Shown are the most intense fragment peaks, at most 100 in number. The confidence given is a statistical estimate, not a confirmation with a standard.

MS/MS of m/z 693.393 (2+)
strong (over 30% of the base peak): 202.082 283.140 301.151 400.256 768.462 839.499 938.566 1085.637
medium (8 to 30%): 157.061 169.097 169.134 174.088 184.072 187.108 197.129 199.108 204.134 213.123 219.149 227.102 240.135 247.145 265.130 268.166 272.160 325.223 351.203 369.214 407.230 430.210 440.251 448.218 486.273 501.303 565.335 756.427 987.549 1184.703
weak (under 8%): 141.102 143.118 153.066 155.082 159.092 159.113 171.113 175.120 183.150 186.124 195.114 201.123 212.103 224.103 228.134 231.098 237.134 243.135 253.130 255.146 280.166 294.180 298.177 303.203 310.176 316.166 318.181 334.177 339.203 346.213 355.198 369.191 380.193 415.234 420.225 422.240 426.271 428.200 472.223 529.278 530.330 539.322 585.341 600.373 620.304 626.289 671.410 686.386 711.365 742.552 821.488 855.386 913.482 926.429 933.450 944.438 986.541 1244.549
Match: NSVFVAPAVTPVKG (confidence 0.99)
Modifications: none
Backbone bonds with an ion: 11 of 13
Protein: Cyclic GMP-AMP phosphodiesterase SMPDL3A (Smpdl3a, P70158)
Residues: 308-321
Protein's organism: Mus musculus
Order taken from the database: N1-S2, K13-G14
Marked peaks: 141.102 [int. AP-CO]; 143.118 [int. VA-CO]; 169.097 [int. AP]; 169.134 [int. PV-CO]; 171.113 [int. VA]; 174.088 [a2]; 184.072 [b2-H2O]; 186.124 [y2-H2O]; 187.108 [y2-NH3]; 197.129 [int. PV]; 199.108 [int. TP]; 201.123 [int. VT]; 202.082 [b2]; 204.134 [y2]; 219.149 [int. VF-CO]; 240.135 [int. APA]; 247.145 [int. VF]; 268.166 [int. VAP]; 272.160 [int. AVT]; 280.166 [int. VTP-H2O]; 283.140 [b3-H2O]; 298.177 [int. VTP]; 301.151 [b3]; 303.203 [y3]; 316.166 [int. SVF-H2O]; 318.181 [int. FVA]; 325.223 [int. PVK]; 334.177 [int. SVF]; 339.203 [int. VAPA]; 346.213 [int. VFV]; 369.214 [int. PAVT]; 400.256 [y4]; 415.234 [int. FVAP]; 420.225 [a4]; 426.271 [int. TPVK]; 430.210 [b4-H2O]; 448.218 [b4]; 501.303 [y5]; 529.278 [b5-H2O]; 565.335 [int. PAVTPV]; 600.373 [y6]; 671.410 [y7]; 768.462 [y8]; 821.488 [y9-H2O]; 839.499 [y9]; 938.566 [y10]; 1085.637 [y11]; 1184.703 [y12]

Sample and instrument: The study identifies MHC class II peptides from Francisella tularensis presented by mouse bone marrow-derived dendritic cells infected with the LVS strain or its dsbA deletion mutant, with lipopolysaccharide-stimulated uninfected cells as controls. It also compares the proteomes of in vitro cultured LVS and LVS dsbA mutant bacteria by label-free quantitation. The peptides were measured without protease digestion. Instrument of acquisition: Q Exactive.